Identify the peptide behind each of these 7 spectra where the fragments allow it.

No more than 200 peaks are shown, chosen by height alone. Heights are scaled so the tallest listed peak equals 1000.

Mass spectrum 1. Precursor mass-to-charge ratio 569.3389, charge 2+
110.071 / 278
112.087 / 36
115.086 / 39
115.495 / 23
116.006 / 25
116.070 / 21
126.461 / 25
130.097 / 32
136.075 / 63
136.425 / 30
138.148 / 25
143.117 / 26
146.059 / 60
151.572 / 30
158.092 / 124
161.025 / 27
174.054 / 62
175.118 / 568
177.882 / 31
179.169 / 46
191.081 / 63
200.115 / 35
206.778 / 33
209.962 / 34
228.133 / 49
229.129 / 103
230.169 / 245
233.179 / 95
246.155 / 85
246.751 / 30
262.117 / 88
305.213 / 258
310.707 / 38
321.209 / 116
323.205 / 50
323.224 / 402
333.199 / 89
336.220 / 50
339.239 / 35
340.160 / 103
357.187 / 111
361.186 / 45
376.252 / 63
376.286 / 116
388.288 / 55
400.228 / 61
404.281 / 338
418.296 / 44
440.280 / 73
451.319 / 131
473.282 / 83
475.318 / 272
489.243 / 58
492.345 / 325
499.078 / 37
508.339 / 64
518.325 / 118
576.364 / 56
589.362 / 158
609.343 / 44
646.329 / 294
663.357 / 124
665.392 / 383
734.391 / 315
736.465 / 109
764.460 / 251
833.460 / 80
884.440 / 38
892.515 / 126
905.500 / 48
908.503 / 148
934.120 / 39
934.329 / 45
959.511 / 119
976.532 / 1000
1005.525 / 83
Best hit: [TMTpro]-VAW[Trp->Kynurenin]VQAR
Confidence: 0.90
Precursor mass error: +0.5 ppm | Share of listed intensity explained: 42%
Peak assignments: 175.12 y1, 246.16 y2, 473.28 y4, 663.36 y5, 734.39 y6, 404.28 b1, 475.32 b2, 665.39 b3, 764.46 b4, 892.52 b5, 158.09 y1-NH3, 229.13 y2-NH3, 357.19 y3-NH3, 646.33 y5-NH3, 376.29 a1, 736.47 a4, 361.19 int. AW[Trp->Kynurenin]V, 489.24 int. AW[Trp->Kynurenin]VQ, 112.09 imm R-NH3, 305.21 tag ion

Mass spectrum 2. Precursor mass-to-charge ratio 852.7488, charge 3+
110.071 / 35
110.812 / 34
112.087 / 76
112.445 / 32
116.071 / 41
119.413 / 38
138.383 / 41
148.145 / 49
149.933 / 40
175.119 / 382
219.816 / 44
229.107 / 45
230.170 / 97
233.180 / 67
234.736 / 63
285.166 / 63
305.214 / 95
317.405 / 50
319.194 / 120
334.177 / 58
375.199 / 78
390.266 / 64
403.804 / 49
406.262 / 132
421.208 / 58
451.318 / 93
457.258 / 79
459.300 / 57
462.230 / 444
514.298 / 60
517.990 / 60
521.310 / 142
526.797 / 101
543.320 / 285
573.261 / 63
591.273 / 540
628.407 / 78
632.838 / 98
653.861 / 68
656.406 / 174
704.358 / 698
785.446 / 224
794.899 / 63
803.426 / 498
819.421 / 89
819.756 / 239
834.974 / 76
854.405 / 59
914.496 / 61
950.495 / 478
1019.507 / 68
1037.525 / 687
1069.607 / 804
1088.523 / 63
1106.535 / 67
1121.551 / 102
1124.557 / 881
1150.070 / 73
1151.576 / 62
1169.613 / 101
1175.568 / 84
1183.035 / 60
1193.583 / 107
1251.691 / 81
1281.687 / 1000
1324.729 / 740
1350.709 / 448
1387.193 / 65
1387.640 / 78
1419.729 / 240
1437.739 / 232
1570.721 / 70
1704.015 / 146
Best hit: [+304.2071]-THIEQRPDC[+45.9877]SSFVIESAER picked at isotope +2
Confidence: 0.90
Peak assignments: 175.12 y1, 375.20 y3, 462.23 y4, 591.27 y5, 704.36 y6, 803.43 y7, 950.50 y8, 1037.53 y9, 1124.56 y10, 406.26 b1, 543.32 b2, 656.41 b3, 785.45 b4, 457.26 b5(2+), 1069.61 b6, 1281.69 b8, 573.26 y5-H2O, 1019.51 y9-H2O, 526.80 b6-NH3(2+), 632.84 b8-NH3(2+), 628.41 a3, 285.17 int. QR, 334.18 int. SFV, 421.21 int. SSFV, 110.07 imm H, 112.09 imm R-NH3, 305.21 tag ion

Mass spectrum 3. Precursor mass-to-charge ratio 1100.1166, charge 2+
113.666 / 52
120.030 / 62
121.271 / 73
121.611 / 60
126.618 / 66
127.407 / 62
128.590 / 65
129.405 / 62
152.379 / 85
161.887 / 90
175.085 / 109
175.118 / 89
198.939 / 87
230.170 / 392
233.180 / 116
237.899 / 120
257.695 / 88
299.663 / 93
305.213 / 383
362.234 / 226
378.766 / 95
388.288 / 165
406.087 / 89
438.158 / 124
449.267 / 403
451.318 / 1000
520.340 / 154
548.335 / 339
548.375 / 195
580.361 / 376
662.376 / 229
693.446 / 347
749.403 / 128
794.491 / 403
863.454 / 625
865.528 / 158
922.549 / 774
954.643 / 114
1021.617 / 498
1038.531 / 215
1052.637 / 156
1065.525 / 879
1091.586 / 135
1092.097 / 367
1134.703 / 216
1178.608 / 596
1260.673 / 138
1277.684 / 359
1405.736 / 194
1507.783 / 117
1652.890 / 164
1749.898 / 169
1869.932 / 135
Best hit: [TMTpro]-GSVNSNW[Oxidation]IVGATLEK[TMTpro]
Confidence: 0.90
Precursor mass error: -0.3 ppm | Share of listed intensity explained: 67%
Peak assignments: 451.32 y1, 580.36 y2, 693.45 y3, 794.49 y4, 865.53 y5, 922.55 y6, 1021.62 y7, 1134.70 y8, 362.23 b1, 449.27 b2, 548.34 b3, 662.38 b4, 749.40 b5, 863.45 b6, 1065.53 b7, 1178.61 b8, 1277.68 b9, 1405.74 b11, 520.34 a3, 305.21 tag ion

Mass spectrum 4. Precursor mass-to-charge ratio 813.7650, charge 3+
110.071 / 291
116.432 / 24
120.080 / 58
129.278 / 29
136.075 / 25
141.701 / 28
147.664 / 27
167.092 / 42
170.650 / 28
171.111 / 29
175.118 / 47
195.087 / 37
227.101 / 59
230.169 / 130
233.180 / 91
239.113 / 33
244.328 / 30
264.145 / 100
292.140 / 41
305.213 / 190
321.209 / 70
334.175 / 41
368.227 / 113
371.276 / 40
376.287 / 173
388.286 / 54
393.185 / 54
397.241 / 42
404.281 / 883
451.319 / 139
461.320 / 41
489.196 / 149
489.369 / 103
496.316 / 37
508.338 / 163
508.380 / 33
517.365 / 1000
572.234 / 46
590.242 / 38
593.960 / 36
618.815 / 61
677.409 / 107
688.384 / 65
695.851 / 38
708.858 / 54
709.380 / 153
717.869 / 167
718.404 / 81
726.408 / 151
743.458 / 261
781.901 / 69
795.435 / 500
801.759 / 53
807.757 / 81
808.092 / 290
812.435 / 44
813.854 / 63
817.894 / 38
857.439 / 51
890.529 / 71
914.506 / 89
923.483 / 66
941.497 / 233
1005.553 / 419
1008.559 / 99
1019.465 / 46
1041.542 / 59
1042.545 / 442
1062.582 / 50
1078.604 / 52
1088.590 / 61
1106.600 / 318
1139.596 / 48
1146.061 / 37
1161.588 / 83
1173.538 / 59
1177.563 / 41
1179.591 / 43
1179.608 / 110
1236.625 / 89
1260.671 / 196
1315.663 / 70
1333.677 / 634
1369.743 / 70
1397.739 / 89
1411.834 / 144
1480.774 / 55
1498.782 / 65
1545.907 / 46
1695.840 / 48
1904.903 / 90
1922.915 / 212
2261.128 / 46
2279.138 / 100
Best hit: [TMTpro]-VIPEFDTPGHTQSW[Dioxidation]GK[TMTpro]
Confidence: 0.90
Precursor mass error: +0.2 ppm | Share of listed intensity explained: 77%
Peak assignments: 451.32 y1, 508.34 y2, 726.41 y3, 941.50 y5, 1042.55 y6, 1179.61 y7, 1236.63 y8, 618.82 y8(2+), 1333.68 y9, 717.87 y10(2+), 1922.92 y14, 404.28 b1, 517.37 b2, 743.46 b4, 890.53 b5, 1005.55 b6, 1106.60 b7, 1260.67 b9, 1397.74 b10, 1498.78 b11, 857.44 b13(2+), 709.38 y3-NH3, 795.44 y4-H2O, 923.48 y5-H2O, 1161.59 y7-H2O, 1315.66 y9-H2O, 708.86 y10-H2O(2+), 1904.90 y14-H2O, 1088.59 b7-H2O, 1480.77 b11-H2O, 376.29 a1, 489.37 a2, 1078.60 a7, 1369.74 a10, 807.76 precursor-H2O(3+), 808.09 precursor-NH3(3+), 167.09 int. GH-CO, 195.09 int. GH, 227.10 int. PE, 239.11 int. HT, 292.14 int. PGH, 393.19 int. TPGH, 489.20 int. PEFD, 590.24 int. PEFDT, 110.07 imm H, 120.08 imm F, 305.21 tag ion

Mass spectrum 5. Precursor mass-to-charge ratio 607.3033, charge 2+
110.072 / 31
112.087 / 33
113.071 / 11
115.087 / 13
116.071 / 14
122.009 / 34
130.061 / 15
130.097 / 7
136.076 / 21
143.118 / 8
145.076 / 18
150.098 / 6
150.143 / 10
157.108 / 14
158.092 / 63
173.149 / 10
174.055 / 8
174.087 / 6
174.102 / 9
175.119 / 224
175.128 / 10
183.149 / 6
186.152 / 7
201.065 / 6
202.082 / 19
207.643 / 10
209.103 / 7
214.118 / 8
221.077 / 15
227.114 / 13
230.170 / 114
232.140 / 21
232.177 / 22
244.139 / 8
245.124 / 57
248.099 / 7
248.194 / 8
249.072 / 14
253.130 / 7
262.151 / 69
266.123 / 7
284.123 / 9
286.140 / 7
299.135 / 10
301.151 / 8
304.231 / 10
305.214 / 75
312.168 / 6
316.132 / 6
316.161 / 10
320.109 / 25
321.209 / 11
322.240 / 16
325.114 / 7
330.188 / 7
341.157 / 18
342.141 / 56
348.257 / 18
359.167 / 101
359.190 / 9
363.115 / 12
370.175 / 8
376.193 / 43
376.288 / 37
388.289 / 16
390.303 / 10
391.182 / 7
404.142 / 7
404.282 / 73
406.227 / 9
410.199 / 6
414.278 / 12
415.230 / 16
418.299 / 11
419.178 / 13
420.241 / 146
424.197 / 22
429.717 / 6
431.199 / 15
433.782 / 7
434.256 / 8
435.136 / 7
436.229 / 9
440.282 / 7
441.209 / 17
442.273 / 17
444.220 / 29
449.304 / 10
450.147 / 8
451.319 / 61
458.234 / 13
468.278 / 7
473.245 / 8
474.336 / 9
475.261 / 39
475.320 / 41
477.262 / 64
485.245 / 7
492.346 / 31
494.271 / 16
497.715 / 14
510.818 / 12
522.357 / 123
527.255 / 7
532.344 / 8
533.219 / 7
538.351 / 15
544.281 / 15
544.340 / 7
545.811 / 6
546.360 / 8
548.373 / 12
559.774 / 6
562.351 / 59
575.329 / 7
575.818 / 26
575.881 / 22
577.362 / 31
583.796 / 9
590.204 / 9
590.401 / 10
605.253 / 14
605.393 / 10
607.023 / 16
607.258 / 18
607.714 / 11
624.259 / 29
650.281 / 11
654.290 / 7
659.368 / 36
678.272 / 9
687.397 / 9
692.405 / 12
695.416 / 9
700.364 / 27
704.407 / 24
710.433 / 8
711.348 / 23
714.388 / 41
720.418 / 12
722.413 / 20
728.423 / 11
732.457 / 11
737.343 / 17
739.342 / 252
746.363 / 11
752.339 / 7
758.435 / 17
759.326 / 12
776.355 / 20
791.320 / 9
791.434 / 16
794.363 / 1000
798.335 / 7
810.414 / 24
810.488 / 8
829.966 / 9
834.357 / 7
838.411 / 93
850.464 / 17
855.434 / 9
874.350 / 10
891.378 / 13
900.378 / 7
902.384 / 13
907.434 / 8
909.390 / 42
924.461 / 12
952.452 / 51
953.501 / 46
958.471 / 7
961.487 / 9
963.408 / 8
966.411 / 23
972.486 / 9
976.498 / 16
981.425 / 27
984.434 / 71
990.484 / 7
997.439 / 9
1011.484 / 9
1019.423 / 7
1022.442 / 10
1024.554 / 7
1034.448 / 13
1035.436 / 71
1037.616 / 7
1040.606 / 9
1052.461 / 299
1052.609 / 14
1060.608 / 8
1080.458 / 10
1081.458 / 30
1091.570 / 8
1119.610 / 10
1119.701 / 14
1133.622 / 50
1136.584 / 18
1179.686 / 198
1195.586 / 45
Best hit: [+304.2071]-N[+0.9840]GLC[+45.9877]VNSR
Confidence: 0.90
Peak assignments: 175.12 y1, 262.15 y2, 376.19 y3, 475.26 y4, 624.26 y5, 737.34 y6, 794.36 y7, 420.24 b1, 477.26 b2, 739.34 b4, 838.41 b5, 952.45 b6, 157.11 y1-H2O, 158.09 y1-NH3, 244.14 y2-H2O, 245.12 y2-NH3, 359.17 y3-NH3, 458.23 y4-NH3, 776.36 y7-H2O, 562.35 a3, 711.35 a4, 810.41 a5, 924.46 a6, 174.09 int. NS-CO, 202.08 int. NS, 214.12 int. VN, 221.08 int. C[+45.9877]V-CO, 249.07 int. C[+45.9877]V, 301.15 int. VNS, 320.11 int. GLC[+45.9877], 363.12 int. C[+45.9877]VN, 419.18 int. GLC[+45.9877]V, 450.15 int. C[+45.9877]VNS, 112.09 imm R-NH3, 305.21 tag ion

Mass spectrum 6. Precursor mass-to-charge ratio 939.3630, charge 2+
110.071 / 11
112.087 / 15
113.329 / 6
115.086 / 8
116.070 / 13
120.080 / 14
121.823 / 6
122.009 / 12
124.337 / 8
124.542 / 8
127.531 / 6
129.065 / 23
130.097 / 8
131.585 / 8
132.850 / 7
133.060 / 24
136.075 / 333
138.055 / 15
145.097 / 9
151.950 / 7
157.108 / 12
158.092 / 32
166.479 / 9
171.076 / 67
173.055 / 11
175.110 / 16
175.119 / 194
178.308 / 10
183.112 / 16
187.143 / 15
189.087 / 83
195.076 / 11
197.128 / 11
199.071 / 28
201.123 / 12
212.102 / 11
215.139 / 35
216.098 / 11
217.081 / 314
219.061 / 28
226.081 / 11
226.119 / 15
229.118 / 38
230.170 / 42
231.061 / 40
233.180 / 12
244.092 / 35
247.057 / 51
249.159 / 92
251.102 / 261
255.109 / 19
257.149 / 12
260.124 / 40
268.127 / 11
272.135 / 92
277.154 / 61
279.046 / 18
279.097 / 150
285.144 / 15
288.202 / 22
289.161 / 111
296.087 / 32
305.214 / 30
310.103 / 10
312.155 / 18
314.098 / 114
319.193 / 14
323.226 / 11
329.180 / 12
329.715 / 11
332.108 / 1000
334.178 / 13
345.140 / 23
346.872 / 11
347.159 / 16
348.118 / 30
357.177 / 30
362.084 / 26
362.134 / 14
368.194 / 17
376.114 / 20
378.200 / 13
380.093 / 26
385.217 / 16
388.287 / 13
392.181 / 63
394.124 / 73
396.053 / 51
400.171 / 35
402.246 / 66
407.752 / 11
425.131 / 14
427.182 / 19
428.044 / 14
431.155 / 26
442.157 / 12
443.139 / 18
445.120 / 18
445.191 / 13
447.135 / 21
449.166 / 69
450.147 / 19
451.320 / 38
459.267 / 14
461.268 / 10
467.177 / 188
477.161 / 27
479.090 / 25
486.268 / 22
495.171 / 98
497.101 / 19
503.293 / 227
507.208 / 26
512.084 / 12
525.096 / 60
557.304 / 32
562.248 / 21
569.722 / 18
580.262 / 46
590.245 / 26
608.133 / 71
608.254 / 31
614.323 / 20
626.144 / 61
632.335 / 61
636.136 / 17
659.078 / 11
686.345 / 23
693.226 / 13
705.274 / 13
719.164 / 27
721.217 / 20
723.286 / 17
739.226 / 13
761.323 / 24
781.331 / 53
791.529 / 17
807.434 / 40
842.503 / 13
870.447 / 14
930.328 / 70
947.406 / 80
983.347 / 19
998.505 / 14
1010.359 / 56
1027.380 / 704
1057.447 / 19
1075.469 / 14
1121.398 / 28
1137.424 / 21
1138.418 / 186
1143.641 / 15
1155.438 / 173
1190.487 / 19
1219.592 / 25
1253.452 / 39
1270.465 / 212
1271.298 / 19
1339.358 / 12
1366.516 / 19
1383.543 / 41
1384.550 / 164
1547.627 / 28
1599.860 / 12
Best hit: TDDYLDQPC[+45.9877]C[+45.9877]ETINR
Confidence: 0.90
Peak assignments: 175.12 y1, 289.16 y2, 402.25 y3, 503.29 y4, 632.34 y5, 781.33 y6, 930.33 y7, 1027.38 y8, 1155.44 y9, 1270.47 y10, 1383.54 y11, 217.08 b2, 332.11 b3, 495.17 b4, 608.25 b5, 723.29 b6, 157.11 y1-H2O, 158.09 y1-NH3, 272.14 y2-NH3, 385.22 y3-NH3, 486.27 y4-NH3, 614.32 y5-H2O, 1010.36 y8-NH3, 1137.42 y9-H2O, 1138.42 y9-NH3, 1366.52 y11-NH3, 199.07 b2-H2O, 314.10 b3-H2O, 477.16 b4-H2O, 590.25 b5-H2O, 705.27 b6-H2O, 189.09 a2, 467.18 a4, 580.26 a5, 187.14 int. TI-CO, 197.13 int. TI-H2O, 201.12 int. LD-CO, 215.14 int. TI, 216.10 int. DQ-CO, 219.06 int. PC[+45.9877]-CO, 226.12 int. QP, 229.12 int. LD, 231.06 int. DD, 244.09 int. DQ, 247.06 int. PC[+45.9877], 249.16 int. YL-CO, 251.10 int. DY-CO, 277.15 int. YL, 279.05 int. C[+45.9877]E, 279.10 int. DY, 329.18 int. TIN, 357.18 int. LDQ, 362.08 int. C[+45.9877]ET-H2O, 380.09 int. C[+45.9877]ET, 392.18 int. DYL, 394.12 int. DDY, 396.05 int. PC[+45.9877]C[+45.9877], 428.04 int. C[+45.9877]C[+45.9877]E, 507.21 int. DDYL, 525.10 int. PC[+45.9877]C[+45.9877]E, 626.14 int. PC[+45.9877]C[+45.9877]ET, 739.23 int. PC[+45.9877]C[+45.9877]ETI, 112.09 imm R-NH3, 136.08 imm Y

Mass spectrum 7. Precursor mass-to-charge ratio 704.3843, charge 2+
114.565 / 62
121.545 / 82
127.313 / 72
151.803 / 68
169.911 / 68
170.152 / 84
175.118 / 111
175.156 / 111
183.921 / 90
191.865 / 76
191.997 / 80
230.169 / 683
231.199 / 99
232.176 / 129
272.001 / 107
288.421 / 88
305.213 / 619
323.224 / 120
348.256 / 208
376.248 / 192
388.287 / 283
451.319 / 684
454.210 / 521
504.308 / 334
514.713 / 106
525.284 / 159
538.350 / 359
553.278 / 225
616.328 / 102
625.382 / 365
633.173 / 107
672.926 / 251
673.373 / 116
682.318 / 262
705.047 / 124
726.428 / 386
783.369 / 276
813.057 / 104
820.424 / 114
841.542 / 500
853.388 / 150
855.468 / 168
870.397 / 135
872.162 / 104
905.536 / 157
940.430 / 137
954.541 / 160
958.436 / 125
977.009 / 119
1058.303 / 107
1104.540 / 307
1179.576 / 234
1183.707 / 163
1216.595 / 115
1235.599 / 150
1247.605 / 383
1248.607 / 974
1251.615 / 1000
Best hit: [+304.2071]-C[+45.9877]VETSSK[+304.2071]
Confidence: 0.80
Peak assignments: 451.32 y1, 538.35 y2, 625.38 y3, 726.43 y4, 855.47 y5, 954.54 y6, 454.21 b1, 553.28 b2, 682.32 b3, 783.37 b4, 870.40 b5, 525.28 a2, 305.21 tag ion

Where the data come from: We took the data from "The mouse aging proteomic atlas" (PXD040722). Biological source: Mus musculus. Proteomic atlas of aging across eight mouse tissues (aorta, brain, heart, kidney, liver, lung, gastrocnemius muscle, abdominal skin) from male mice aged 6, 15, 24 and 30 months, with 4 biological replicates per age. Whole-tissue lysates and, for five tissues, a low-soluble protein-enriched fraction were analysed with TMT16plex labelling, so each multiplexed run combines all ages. Proteolysis: trypsin. Acquisition instrument: Orbitrap Fusion Lumos.